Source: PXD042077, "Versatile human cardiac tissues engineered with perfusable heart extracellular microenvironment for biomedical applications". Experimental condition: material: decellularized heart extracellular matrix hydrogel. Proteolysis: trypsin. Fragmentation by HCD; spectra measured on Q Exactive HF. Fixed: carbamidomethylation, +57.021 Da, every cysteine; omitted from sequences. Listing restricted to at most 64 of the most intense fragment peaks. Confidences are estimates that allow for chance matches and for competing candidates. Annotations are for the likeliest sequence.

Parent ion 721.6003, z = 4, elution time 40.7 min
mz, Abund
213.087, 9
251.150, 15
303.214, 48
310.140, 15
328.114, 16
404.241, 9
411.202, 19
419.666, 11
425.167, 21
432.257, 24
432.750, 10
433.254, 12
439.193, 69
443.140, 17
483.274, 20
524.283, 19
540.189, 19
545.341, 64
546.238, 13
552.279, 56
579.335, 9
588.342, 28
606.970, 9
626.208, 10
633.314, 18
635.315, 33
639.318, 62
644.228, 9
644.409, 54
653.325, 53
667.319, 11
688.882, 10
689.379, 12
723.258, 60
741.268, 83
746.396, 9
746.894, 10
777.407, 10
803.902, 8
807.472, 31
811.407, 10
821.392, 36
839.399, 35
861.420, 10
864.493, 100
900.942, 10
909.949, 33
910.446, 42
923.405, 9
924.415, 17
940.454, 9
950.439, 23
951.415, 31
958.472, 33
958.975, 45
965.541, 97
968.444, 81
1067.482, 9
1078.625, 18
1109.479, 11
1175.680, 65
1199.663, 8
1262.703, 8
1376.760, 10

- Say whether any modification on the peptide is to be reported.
  Modifications to report: none.

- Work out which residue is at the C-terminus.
  Arginine, written R.

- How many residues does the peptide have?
  Residue count: 26.

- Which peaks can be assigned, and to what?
  303.21 is y2, 432.26 is y3, 545.34 is y4, 644.41 is y5, 807.47 is y6, 404.24 is y6^2, 864.49 is y7, 432.75 is y7^2, 965.54 is y8, 483.27 is y8^2, 1078.63 is y9, 1175.68 is y10, 588.34 is y10^2, 1262.70 is y11, 1376.76 is y13, 688.88 is y13^2, 746.40 is y14^2, 803.90 is y15^2, 861.42 is y16^2, 909.95 is y17^2, 606.97 is y17^3, 958.47 is y18^2, 639.32 is y18^3, 439.19 is b4, 552.28 is b5, 653.33 is b6, 839.40 is b7, 968.44 is b8, 579.34 is y10-H2O^2, 900.94 is y17-H2O^2, 635.32 is b6-H2O, 821.39 is b7-H2O, 411.20 is b7-H2O^2, 950.44 is b8-H2O, 524.28 is a5, 811.41 is a7, 940.45 is a8, 213.09 is int PD, 251.15 is int HL, 310.14 is int PPD, 328.11 is int PDD, 425.17 is int PPDD, 443.14 is int PDDD, 689.38 is y13^2+i, 746.89 is y14^2+i, 910.45 is y17^2+i, 958.98 is y18^2+i

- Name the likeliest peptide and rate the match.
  {"DSVHLTWEPPDDDGGSPLTGYVIEKR": "99%"}

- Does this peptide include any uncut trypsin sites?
  The peptide has 1, after K25.

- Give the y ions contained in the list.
  y2, y3, y4, y5, y6, y7, y8, y9, y10, y11, y13, y14, y15, y16, y17 and y18.

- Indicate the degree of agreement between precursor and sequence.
  The m/z should be 721.6003 in theory, so the error is -0.1 ppm.

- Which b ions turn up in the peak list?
  b4, b5, b6, b7 and b8.